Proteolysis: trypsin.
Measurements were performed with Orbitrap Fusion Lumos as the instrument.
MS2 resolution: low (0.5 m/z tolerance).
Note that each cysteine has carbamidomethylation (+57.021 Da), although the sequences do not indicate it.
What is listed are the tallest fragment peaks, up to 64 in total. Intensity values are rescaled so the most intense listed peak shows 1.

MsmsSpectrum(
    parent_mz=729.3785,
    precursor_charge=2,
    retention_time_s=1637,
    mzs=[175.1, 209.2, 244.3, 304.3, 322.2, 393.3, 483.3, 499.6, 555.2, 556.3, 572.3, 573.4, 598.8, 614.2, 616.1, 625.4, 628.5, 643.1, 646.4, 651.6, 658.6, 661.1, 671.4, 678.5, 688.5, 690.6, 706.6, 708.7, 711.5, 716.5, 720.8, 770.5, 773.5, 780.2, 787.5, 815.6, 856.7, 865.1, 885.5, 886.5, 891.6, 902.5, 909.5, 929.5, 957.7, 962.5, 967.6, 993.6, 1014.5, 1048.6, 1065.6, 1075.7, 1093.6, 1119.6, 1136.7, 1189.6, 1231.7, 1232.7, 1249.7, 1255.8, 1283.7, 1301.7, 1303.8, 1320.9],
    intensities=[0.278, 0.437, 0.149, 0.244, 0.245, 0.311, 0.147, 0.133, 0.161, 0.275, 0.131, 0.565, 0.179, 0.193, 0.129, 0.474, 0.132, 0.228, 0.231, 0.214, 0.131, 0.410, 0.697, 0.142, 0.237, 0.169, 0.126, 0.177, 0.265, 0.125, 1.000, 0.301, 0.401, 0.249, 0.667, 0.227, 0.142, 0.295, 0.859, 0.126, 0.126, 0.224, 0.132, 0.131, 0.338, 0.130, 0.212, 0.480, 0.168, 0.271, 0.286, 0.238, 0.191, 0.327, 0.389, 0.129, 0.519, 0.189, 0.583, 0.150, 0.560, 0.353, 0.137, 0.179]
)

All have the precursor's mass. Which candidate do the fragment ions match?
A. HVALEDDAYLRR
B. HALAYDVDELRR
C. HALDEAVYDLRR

B, that is, HALAYDVDELRR. Matched b and y ion counts: 7 for A, 20 for B and 10 for C.

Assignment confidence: confident, 99%
Fragment matches: 175.1 y1, 209.2 b2, 304.3 b3-H2O, 322.2 b3, 393.3 b4, 556.3 b5, 573.4 y4, 625.4 y10(2+), 661.1 y11(2+), 671.4 b6, 688.5 y5, 720.8 precursor-H2O(2+), 770.5 b7, 787.5 y6, 885.5 b8, 886.5 b8+i, 902.5 y7, 1014.5 b9, 1048.6 y8-NH3, 1065.6 y8, 1119.6 y9-NH3, 1136.7 y9, 1249.7 y10, 1283.7 b11, 1320.9 y11